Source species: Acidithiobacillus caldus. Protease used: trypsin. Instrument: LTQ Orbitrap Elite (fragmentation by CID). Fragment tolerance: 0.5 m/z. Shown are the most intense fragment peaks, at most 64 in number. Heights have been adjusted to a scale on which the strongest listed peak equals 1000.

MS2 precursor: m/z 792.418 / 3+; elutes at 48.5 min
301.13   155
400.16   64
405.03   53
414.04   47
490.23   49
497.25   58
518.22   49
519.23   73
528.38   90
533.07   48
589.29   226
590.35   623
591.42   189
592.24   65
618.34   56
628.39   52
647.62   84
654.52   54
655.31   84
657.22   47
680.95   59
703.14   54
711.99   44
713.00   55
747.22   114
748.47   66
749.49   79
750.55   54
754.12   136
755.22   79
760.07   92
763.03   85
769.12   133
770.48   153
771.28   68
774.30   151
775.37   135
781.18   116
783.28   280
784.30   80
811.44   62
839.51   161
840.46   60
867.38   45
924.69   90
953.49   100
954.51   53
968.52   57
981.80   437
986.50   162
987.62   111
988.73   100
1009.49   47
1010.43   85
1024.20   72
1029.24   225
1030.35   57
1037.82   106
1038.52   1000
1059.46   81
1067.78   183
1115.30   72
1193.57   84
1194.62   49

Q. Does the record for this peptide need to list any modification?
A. Modifications to report: none.

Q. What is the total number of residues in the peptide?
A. Number of residues: 21.

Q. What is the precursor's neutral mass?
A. The m/z less the proton mass (1.00728), all multiplied by 3, is 2374.232 Da.

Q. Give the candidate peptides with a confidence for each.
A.
#1 LQDNVRIPGAETQYFDKVPGK (confidence 99%)

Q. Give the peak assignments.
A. y3 +PGK = 301.13; y4 +V = 400.16; y5 +K = 528.38; y8 +YFD = 953.49; y14^2 = 769.12; y18^2 = 1010.43; y19^2 +D = 1067.78; b7 = 839.51; b9^2 +PG = 497.25; b10^2 +A = 533.07; b11 +E = 1193.57; b16^2 = 924.69; b18^2 +KV = 1038.52; b20^2 +PG = 1115.30; y14-H2O^2 = 760.07; b18-H2O^2 = 1029.24; b7+i = 840.46; y8+i = 954.51; b11+i = 1194.62

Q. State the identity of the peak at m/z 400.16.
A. That's y4 at m/z 400.16, in other words the last 4 residues (VPGK), charge 1+.

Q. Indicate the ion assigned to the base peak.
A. m/z 1038.52 = b18^2; the first 18 residues (LQDNVRIPGAETQYFDKV), charge 2+.